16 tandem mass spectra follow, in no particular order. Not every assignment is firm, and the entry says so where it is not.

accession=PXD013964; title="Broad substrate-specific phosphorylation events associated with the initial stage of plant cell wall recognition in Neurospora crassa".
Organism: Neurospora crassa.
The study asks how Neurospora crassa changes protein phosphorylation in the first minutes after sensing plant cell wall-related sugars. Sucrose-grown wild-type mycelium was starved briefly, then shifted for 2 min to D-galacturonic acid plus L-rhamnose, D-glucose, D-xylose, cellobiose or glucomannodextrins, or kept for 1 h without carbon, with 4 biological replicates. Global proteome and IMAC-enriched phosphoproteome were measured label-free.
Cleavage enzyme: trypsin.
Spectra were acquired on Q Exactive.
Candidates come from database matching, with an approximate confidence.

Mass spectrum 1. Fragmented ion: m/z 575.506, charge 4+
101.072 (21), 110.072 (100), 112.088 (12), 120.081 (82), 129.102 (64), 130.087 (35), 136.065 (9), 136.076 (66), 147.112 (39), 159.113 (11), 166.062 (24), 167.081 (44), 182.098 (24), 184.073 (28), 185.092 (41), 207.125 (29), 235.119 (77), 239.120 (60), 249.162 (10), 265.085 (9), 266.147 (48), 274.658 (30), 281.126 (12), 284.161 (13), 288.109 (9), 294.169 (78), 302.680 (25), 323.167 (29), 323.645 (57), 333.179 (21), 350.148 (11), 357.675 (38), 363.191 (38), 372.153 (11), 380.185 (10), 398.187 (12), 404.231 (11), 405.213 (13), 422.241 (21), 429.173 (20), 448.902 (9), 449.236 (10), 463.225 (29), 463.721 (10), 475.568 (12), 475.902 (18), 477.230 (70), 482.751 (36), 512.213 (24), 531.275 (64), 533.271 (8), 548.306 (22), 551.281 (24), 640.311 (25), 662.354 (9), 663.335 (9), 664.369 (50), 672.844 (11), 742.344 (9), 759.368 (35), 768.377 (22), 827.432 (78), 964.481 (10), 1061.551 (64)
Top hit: RHS[+79.9663]NVS[+79.9663]NPSVPHYLEQFK, probable
Formula: C95H145N29O34P2 | Bond coverage: 10 of 17 | Order not shown by the fragments: R1-H2, S3-N4, V5-N7, P8-V10, Q16-F17
Peak annotations: immonium Q = 101.072, immonium H = 110.072, immonium R-NH3 = 112.088, immonium F = 120.081, y1-H2O = 129.102, y1-NH3 = 130.087, immonium Y = 136.076, y1 = 147.112, internal PS-H2O = 167.081, b3-H3PO4^2 = 182.098, internal PS = 185.092, internal PH-CO = 207.125, internal PH = 235.119, b4-H3PO4^2 = 239.120, internal PSV = 284.161, b4^2 = 288.109, b2 = 294.169, b3-H3PO4 = 363.191, b6-H3PO4^2 = 372.153, y3-H2O = 404.231, y3-NH3 = 405.213, y3 = 422.241, b7-H3PO4^2 = 429.173, y11^3 = 448.902, y11^3 isotope = 449.236, b4-H3PO4 = 477.230, y7^2 = 482.751, y8^2 = 531.275, y4-H2O = 533.271, y4 = 551.281, internal PHYLE = 640.311, y5 = 664.369, y11^2 = 672.844, y6 = 827.432, y7 = 964.481, y8 = 1061.551

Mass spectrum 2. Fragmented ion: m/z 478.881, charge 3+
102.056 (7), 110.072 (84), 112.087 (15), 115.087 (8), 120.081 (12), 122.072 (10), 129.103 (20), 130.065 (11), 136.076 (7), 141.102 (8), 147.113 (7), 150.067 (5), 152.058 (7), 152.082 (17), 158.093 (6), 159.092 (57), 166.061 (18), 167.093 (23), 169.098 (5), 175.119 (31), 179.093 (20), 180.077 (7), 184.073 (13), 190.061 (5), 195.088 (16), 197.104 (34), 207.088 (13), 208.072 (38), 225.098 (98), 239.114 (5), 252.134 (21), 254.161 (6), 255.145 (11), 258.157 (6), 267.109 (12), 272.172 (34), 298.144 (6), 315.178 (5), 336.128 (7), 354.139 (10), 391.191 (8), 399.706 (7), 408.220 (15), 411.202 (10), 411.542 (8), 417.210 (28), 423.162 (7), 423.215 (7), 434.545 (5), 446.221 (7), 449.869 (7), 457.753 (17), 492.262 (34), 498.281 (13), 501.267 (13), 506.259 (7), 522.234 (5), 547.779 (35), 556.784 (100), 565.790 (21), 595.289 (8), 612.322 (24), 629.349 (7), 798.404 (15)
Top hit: SHES[+79.9663]VWNSRPR, confident
Formula: C57H88N21O21P | Bond coverage: 9 of 10 | Order not shown by the fragments: S8-R9
Peak annotations: immonium E = 102.056, immonium H = 110.072, immonium R-NH3 = 112.087, y1-NH3 = 158.093, immonium W = 159.092, y1 = 175.119, a2 = 197.104, b2-H2O = 207.088, b2 = 225.098, internal HE-CO = 239.114, y2-H2O = 254.161, y2-NH3 = 255.145, y4^2 = 258.157, internal HE = 267.109, y2 = 272.172, y5^2 = 315.178, b3-H2O = 336.128, b3 = 354.139, y6-NH3^2 = 399.706, y6^2 = 408.220, b4-H3PO4 = 423.162, prec-H3PO4^3 = 446.221, y10^3 = 449.869, y7^2 = 457.753, y8-H3PO4^2 = 492.262, y4-NH3 = 498.281, b5-H3PO4 = 522.234, y9-H3PO4^2 = 556.784, y5-NH3 = 612.322, y5 = 629.349, y6-NH3 = 798.404

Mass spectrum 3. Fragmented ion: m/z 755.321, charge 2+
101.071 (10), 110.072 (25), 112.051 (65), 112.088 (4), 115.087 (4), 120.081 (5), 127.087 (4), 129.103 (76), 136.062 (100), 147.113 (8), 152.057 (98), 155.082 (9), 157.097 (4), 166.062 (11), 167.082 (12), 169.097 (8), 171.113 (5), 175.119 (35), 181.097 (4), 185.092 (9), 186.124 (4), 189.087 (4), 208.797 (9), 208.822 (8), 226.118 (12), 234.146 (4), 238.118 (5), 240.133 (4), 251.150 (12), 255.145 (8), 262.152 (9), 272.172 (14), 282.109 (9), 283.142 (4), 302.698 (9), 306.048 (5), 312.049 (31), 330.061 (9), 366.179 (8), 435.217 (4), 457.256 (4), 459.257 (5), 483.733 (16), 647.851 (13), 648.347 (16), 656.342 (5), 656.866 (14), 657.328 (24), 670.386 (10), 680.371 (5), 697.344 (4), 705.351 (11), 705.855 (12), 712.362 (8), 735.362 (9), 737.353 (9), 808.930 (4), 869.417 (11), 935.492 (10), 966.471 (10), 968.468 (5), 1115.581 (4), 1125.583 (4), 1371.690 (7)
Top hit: QTS[+79.9663]FPPDEAPGGAR, possible; else QT[+79.9663]SFPPDEAPGGAR, unlikely
Too few site-determining ions to place the modification firmly.
Peak annotations for the leading candidate: a1 = 101.071, immonium R-NH3 = 112.088, immonium F = 120.081, y1 = 175.119, y9^2 = 435.217, y5 = 457.256, y10^2 = 483.733, y7 = 657.328, y9 = 869.417, y10 = 966.471

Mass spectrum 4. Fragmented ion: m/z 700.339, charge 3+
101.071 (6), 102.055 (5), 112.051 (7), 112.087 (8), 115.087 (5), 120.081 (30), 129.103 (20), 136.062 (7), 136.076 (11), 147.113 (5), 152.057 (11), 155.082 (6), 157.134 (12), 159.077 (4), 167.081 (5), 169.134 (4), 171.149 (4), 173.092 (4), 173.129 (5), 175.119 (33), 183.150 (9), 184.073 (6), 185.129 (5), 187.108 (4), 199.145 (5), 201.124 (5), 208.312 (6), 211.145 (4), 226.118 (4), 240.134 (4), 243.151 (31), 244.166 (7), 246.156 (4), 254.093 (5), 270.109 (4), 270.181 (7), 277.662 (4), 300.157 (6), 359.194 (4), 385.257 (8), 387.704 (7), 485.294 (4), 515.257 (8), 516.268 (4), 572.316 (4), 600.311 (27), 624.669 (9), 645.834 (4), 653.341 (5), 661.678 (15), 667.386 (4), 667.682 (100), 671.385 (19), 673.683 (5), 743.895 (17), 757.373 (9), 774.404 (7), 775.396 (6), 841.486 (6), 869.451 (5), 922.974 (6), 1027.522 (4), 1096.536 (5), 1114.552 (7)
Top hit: EGTARPVSATGSIGYS[+79.9663]PGRR, confident
Formula: C84H140N29O32P | Bond coverage: 6 of 19 | Order not shown by the fragments: E1-R5, P6-A9, T10-G11, I13-S16, P17-R19
Peak annotations: a1 = 102.055, immonium R-NH3 = 112.087, immonium Y = 136.076, internal PG = 155.082, a2 = 159.077, internal TA = 173.092, internal SI-CO = 173.129, y1 = 175.119, internal VS = 187.108, internal SI = 201.124, y4^2 = 243.151, b3-H2O = 270.109, y5-H3PO4^2 = 277.662, y6-H3PO4^2 = 359.194, y7-H3PO4^2 = 387.704, y4 = 485.294, b5 = 515.257, y10-H3PO4^2 = 516.268, y13-H3PO4^2 = 645.834, prec-H3PO4^3 = 667.682, y15-H3PO4^2 = 743.895, y7-H3PO4 = 774.404, b9 = 869.451, b11 = 1027.522, b12-H2O = 1096.536, b12 = 1114.552

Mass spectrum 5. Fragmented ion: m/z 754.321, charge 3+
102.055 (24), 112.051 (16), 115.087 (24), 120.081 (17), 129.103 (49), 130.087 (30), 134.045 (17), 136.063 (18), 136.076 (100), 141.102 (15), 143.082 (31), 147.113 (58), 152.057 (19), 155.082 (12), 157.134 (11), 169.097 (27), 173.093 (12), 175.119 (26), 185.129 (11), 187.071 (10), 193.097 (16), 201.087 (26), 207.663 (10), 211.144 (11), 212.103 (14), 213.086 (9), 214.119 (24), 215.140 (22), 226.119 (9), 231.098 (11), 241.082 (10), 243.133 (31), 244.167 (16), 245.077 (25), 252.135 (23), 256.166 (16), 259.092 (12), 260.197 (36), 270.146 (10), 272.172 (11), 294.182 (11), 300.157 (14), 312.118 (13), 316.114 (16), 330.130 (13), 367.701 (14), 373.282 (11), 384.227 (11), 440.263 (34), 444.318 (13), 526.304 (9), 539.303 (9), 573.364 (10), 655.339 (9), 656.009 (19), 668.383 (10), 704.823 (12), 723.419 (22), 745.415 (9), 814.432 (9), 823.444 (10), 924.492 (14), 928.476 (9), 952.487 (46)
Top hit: AAIEEAEDAGYDNS[+79.9663]GDEAIIK, confident
Formula: C91H142N23O42P | Bond coverage: 8 of 20 | Order not shown by the fragments: E4-S14, G15-D16
Peak annotations: immonium E = 102.055, a2 = 115.087, y1-H2O = 129.103, y1-NH3 = 130.087, immonium Y = 136.076, b2 = 143.082, y1 = 147.113, b3 = 256.166, y2 = 260.197, internal EEA-H2O = 312.118, internal AED = 316.114, internal EEA = 330.130, y3 = 373.282, y4 = 444.318, y5 = 573.364, y7 = 745.415, y8-H3PO4 = 814.432, y9-H3PO4 = 928.476

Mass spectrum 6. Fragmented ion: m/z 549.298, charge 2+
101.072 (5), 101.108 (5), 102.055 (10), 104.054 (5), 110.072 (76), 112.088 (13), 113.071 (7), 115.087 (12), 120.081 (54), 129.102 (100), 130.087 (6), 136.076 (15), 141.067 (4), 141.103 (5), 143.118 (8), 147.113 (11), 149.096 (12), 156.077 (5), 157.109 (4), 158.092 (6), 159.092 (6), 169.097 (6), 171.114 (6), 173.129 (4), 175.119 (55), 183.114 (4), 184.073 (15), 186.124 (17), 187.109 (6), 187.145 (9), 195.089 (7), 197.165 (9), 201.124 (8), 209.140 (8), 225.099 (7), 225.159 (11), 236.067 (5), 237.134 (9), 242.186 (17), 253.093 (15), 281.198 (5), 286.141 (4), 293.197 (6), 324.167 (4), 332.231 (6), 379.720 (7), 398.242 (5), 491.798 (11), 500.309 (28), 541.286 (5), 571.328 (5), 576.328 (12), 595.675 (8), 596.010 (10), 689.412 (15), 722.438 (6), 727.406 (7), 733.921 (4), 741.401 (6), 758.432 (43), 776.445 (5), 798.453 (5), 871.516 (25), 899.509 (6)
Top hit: KLS[+79.9663]LSWKR, confident
Formula: C47H81N14O14P | Bond coverage: 4 of 7 | Order not shown by the fragments: K1-L2, S5-K7
Peak annotations: a1 = 101.108, immonium R-NH3 = 112.088, y1-H2O = 157.109, y1-NH3 = 158.092, immonium W = 159.092, y1 = 175.119, b2-NH3 = 225.159, b2 = 242.186, y6-H3PO4^2 = 379.720, prec-H3PO4^2 = 500.309, y4 = 576.328, y5 = 689.412, y6-H3PO4 = 758.432, y7-H3PO4 = 871.516

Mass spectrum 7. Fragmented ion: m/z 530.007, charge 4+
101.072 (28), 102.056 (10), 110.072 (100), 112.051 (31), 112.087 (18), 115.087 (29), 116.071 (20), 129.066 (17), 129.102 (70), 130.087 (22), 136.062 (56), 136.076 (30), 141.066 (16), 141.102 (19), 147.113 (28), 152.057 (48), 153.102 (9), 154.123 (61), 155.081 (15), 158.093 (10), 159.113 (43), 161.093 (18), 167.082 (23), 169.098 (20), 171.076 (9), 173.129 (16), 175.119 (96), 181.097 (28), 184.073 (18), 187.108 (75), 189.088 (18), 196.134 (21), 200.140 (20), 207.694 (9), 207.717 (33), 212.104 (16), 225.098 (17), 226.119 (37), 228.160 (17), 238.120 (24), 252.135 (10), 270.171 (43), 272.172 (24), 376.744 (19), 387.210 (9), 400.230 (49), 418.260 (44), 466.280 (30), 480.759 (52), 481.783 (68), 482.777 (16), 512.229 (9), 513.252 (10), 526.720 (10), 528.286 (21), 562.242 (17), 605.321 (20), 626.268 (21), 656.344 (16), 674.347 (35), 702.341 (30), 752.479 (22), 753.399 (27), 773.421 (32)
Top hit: HSAS[+79.9663]PQVHQAQLPQQPQR, probable; else HS[+79.9663]ASPQVHQAQLPQQPQR, unlikely
Too few site-determining ions to place the modification firmly.
Formula: C86H138N31O30P | Bond coverage: 9 of 17 | Order not shown by the fragments: H1-S2, A3-Q9, P16-Q17
Peak annotations for the leading candidate: immonium Q = 101.072, immonium H = 110.072, immonium R-NH3 = 112.087, y1-NH3 = 158.093, y1 = 175.119, b2 = 225.098, y3 = 400.230, b10-H3PO4^2 = 513.252, b9^2 = 526.720, y4 = 528.286, b10^2 = 562.242, b11^2 = 626.268, y5 = 656.344, y6 = 753.399

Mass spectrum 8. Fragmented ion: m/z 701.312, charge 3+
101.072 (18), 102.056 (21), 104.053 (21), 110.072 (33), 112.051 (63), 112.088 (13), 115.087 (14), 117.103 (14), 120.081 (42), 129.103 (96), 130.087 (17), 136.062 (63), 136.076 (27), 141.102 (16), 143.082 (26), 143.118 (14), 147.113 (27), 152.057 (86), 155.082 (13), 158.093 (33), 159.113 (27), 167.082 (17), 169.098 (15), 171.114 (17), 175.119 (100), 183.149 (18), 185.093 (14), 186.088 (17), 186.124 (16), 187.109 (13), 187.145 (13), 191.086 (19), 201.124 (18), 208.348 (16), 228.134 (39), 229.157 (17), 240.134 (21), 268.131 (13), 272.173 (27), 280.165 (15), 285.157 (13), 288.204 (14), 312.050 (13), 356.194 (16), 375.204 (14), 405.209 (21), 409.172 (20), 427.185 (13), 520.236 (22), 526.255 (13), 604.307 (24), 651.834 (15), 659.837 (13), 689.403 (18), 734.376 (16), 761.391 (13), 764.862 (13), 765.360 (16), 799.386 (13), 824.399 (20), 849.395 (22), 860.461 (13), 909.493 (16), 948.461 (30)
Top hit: NAQRVES[+79.9663]GISMDTLDSNGK, likely; else NAQRVESGIS[+79.9663]MDTLDSNGK, unlikely
Too few site-determining ions to place the modification firmly.
Peak annotations for the leading candidate: immonium Q = 101.072, immonium E = 102.056, immonium M = 104.053, immonium R-NH3 = 112.088, y1-H2O = 129.103, y1-NH3 = 130.087, y1 = 147.113, a2 = 158.093, b2 = 186.088, y2-H2O = 186.124, y2-NH3 = 187.109, y4 = 405.209, y5 = 520.236, b8-H3PO4 = 824.399, y8 = 849.395

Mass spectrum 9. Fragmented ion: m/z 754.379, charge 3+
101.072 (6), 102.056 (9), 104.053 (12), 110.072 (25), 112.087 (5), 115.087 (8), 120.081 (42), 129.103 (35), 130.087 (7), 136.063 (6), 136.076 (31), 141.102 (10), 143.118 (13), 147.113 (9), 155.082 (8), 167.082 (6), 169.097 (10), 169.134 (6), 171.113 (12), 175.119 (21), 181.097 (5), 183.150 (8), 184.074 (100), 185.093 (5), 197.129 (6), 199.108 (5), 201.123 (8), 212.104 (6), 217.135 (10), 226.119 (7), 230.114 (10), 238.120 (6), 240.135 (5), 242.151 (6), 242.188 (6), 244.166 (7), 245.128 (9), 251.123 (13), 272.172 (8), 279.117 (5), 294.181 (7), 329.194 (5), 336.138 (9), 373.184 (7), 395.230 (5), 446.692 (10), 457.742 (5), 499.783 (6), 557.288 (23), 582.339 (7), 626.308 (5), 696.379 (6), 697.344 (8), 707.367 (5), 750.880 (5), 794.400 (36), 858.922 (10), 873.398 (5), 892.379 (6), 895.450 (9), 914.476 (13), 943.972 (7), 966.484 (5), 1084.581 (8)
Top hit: FPPVTPGFAIGLATPAS[+79.9663]PMGPR, confident
Formula: C102H158N25O29PS | Bond coverage: 9 of 21 | Order not shown by the fragments: F1-P2, P3-G7, F8-A9, I10-G11, L12-T14, P15-S17, P18-M19
Peak annotations: immonium M = 104.053, immonium R-NH3 = 112.087, immonium F = 120.081, y1 = 175.119, a2 = 217.135, internal AIG = 242.151, b2 = 245.128, y2 = 272.172, internal PPV = 294.181, y3 = 329.194, internal PPVT = 395.230, y8^2 = 446.692, y5 = 557.288, y6-H3PO4 = 626.308, b7 = 696.379, y7-H3PO4 = 697.344, y8-H3PO4 = 794.400, y8 = 892.379, y9-H3PO4 = 895.450, b9 = 914.476, y10-H3PO4 = 966.484, b11 = 1084.581

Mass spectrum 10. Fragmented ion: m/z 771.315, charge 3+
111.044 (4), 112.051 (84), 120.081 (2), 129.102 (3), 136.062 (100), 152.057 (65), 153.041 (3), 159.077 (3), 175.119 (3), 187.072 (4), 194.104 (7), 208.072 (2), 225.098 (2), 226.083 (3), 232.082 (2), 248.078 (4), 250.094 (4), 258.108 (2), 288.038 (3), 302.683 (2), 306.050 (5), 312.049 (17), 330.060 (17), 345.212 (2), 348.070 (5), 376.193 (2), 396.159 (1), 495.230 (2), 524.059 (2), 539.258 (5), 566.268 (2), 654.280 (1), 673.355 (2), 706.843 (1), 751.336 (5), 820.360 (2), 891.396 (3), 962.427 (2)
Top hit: SHGNVAGGSQGGGGEAAS[+79.9663]PDYSNR, probable
Formula: C88H135N32O40P | Bond coverage: 9 of 23 | Order not shown by the fragments: S1-H2, G3-N4, G7-S18, S22-N23
Peak annotations: y1 = 175.119, b2 = 225.098, y3 = 376.193, b4 = 396.159, b5 = 495.230, y4 = 539.258, b6 = 566.268, y5 = 654.280, y6 = 751.336, y7-H3PO4 = 820.360, y8-H3PO4 = 891.396, y9-H3PO4 = 962.427

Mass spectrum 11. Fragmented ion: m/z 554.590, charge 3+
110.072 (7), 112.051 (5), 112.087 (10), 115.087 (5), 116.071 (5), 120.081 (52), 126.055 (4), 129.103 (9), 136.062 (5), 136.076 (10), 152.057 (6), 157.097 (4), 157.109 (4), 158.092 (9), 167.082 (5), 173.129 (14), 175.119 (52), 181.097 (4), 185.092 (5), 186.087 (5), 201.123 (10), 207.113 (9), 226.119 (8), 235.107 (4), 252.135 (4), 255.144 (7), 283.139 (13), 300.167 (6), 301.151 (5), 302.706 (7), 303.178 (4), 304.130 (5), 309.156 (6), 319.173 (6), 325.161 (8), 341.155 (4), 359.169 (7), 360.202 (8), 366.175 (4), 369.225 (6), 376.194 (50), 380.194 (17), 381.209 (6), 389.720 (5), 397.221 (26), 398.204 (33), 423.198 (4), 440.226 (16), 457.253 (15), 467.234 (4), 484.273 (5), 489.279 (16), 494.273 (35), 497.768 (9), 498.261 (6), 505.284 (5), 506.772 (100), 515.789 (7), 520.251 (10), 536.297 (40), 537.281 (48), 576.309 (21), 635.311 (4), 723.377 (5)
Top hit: VTT[+79.9663]PQGSTSFSIGGSR, possible; else VTTPQGS[+79.9663]TSFSIGGSR, unlikely; else VTTPQGST[+79.9663]SFSIGGSR, unlikely; else VTTPQGSTS[+79.9663]FSIGGSR, unlikely
Too few site-determining ions to place the modification firmly.
Peak annotations for the leading candidate: immonium R-NH3 = 112.087, immonium F = 120.081, y1-H2O = 157.109, y1-NH3 = 158.092, a2 = 173.129, y1 = 175.119, b2 = 201.123, internal PQG = 283.139, y3 = 319.173, y4-NH3 = 359.169, y4 = 376.194, b4-H3PO4 = 381.209, y5 = 489.279, y6 = 576.309, y7 = 723.377

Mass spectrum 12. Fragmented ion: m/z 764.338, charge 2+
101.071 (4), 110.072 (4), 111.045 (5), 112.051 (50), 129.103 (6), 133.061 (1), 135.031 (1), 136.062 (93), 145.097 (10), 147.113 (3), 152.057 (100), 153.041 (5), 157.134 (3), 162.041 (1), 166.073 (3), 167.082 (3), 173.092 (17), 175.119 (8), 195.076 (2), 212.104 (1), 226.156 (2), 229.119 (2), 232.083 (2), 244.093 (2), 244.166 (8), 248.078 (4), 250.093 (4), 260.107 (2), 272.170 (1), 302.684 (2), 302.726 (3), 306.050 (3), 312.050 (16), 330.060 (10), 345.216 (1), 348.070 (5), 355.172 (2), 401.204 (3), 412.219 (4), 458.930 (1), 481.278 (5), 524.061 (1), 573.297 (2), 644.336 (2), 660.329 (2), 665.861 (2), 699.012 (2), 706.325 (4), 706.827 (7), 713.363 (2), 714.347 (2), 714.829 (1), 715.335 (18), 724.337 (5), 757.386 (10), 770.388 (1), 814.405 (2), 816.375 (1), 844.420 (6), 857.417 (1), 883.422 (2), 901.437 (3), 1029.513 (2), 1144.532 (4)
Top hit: TALDQSTS[+79.9663]ANNTPK, possible; else TALDQS[+79.9663]TSANNTPK, unlikely; else TALDQST[+79.9663]SANNTPK, unlikely
Too few site-determining ions to place the modification firmly.
Peak annotations for the leading candidate: immonium Q = 101.071, y1-H2O = 129.103, a2 = 145.097, y1 = 147.113, b2 = 173.092, y2-H2O = 226.156, y2 = 244.166, y3 = 345.216, b4 = 401.204, y5 = 573.297, y6 = 644.336, y7-H3PO4 = 713.363, y8-H3PO4 = 814.405, y9-H3PO4 = 901.437, y11-H3PO4 = 1144.532

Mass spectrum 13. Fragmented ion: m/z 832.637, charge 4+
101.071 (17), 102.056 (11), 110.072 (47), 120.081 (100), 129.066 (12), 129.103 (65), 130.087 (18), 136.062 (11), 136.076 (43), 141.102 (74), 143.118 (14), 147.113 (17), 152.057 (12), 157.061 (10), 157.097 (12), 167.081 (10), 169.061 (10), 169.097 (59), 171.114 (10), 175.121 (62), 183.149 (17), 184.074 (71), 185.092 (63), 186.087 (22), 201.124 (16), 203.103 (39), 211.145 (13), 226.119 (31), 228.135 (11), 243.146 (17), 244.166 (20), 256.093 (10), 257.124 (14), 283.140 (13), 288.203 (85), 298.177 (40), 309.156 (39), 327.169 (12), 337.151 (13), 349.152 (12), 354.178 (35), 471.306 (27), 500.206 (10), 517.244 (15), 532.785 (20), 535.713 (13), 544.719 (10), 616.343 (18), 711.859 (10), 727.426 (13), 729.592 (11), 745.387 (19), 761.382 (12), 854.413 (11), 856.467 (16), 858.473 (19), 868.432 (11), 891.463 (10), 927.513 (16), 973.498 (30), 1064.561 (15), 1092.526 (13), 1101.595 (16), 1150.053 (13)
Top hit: TTIPAGQYVDAES[+79.9663]QHQVGSVDHAEQQPAKR, probable
Formula: C137H216N43O52P | Bond coverage: 8 of 29 | Order not shown by the fragments: I3-V17, G18-D21, P27-K29
Peak annotations: immonium Q = 101.071, immonium E = 102.056, immonium H = 110.072, immonium Y = 136.076, y1 = 175.121, b2-H2O = 185.092, b2 = 203.103, internal PAG = 226.119, y6^3 = 243.146, internal AGQ = 257.124, b3-H2O = 298.177, internal GQY = 349.152, internal QQP = 354.178, y4 = 471.306, internal PAGQY = 517.244, y9^2 = 532.785, y13^2 = 711.859, y6 = 727.426, y7 = 856.467, y8 = 927.513, y9 = 1064.561, y20-H3PO4^2 = 1092.526, y21-H3PO4^2 = 1150.053

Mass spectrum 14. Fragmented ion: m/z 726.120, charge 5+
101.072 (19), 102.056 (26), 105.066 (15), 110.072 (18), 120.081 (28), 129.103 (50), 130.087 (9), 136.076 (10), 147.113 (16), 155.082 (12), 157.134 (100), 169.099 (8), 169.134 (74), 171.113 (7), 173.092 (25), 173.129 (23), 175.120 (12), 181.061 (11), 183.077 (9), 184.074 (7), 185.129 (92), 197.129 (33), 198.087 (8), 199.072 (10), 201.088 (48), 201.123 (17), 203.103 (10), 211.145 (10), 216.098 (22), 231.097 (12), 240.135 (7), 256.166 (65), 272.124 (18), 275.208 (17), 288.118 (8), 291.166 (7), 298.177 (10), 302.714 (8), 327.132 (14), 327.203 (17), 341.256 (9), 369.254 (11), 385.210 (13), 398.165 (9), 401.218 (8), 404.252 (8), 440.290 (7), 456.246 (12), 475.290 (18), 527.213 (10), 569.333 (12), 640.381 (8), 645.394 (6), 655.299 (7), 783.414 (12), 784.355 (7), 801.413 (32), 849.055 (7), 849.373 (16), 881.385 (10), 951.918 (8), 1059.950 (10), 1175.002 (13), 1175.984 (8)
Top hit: ALALAEAESQPVTESEAAHDEHEDS[+79.9663]GAPNDAEKK, likely; else ALALAEAESQPVTES[+79.9663]EAAHDEHEDSGAPNDAEKK, unlikely
Too few site-determining ions to place the modification firmly.
Peak annotations for the leading candidate: immonium Q = 101.072, immonium E = 102.056, immonium H = 110.072, y1-H2O = 129.103, y1-NH3 = 130.087, y1 = 147.113, a2 = 157.134, b2 = 185.129, b3 = 256.166, internal AEA = 272.124, y2 = 275.208, internal AES = 288.118, internal PVT = 298.177, internal PND = 327.132, a4 = 341.256, b4 = 369.254, internal ALAE = 385.210, y3 = 404.252, b5 = 440.290, y4 = 475.290, internal PNDAE = 527.213, b6 = 569.333, y7-H2O = 783.414, y7 = 801.413, y18-H3PO4^2 = 951.918, y20-H3PO4^2 = 1059.950, y22-H3PO4^2 = 1175.002

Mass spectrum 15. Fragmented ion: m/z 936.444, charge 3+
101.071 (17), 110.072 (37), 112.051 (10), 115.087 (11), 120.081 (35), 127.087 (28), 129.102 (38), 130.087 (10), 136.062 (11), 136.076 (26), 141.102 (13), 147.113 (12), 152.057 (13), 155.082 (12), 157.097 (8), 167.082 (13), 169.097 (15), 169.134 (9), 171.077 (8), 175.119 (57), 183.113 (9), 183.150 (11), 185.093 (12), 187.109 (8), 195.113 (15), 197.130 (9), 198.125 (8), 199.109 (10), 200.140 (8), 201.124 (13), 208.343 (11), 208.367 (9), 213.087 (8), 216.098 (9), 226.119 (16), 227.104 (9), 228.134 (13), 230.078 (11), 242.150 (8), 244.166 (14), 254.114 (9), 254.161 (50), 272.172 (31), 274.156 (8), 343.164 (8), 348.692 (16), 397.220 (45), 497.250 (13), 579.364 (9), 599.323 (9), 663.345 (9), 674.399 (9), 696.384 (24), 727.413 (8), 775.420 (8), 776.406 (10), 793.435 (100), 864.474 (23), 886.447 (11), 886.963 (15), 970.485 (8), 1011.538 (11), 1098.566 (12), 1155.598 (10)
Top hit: RPSIATTS[+79.9663]SSQNLDNGSFAPPSSIHR, unlikely; else RPSIATTSSS[+79.9663]QNLDNGSFAPPSSIHR, unlikely; else RPSIATTSS[+79.9663]SQNLDNGSFAPPSSIHR, unlikely; else RPS[+79.9663]IATTSSSQNLDNGSFAPPSSIHR, unlikely
Too few site-determining ions to place the modification firmly.
Peak annotations for the leading candidate: immonium Q = 101.071, immonium H = 110.072, immonium F = 120.081, internal AP-CO = 141.102, internal PS-CO = 157.097, internal PS-H2O = 167.082, internal AP = 169.097, y1 = 175.119, internal SI-H2O = 183.113, internal PS = 185.093, internal PP = 195.113, internal NL-CO = 200.140, internal SI = 201.124, internal SQ = 216.098, internal NL = 228.134, internal DN = 230.078, b2 = 254.161, internal NLD = 343.164, y6^2 = 348.692, y7^2 = 397.220, y5 = 599.323, b13-H3PO4^2 = 663.345, y6 = 696.384, b7 = 727.413, y7-H2O = 775.420, y7-NH3 = 776.406, y7 = 793.435, y8 = 864.474, b10-H3PO4 = 970.485, y9 = 1011.538, y10 = 1098.566, y11 = 1155.598

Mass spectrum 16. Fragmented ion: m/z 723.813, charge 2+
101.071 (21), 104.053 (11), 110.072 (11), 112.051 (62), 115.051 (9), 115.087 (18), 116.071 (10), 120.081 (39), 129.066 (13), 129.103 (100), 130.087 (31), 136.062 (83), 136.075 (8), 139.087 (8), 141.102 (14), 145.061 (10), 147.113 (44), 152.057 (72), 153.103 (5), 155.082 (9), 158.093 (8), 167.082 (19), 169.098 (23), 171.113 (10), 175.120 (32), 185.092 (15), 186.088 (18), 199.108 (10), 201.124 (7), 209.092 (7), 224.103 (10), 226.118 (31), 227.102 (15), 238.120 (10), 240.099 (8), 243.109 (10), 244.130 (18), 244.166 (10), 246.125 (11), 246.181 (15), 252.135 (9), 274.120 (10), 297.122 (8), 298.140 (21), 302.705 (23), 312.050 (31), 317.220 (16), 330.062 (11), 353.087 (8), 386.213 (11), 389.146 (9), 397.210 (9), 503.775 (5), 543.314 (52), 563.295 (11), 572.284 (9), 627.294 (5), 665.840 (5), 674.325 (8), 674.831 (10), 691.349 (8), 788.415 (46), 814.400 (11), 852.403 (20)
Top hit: GSFDKS[+79.9663]SDPEAVK, likely; else GSFDKSS[+79.9663]DPEAVK, unlikely
Too few site-determining ions to place the modification firmly.
Peak annotations for the leading candidate: immonium F = 120.081, y1-H2O = 129.103, y1-NH3 = 130.087, b2 = 145.061, y1 = 147.113, y2 = 246.181, b3-H2O = 274.120, internal PEA = 298.140, y3 = 317.220, b4-H2O = 389.146, internal PEAV = 397.210, y5 = 543.314, y8-H3PO4 = 814.400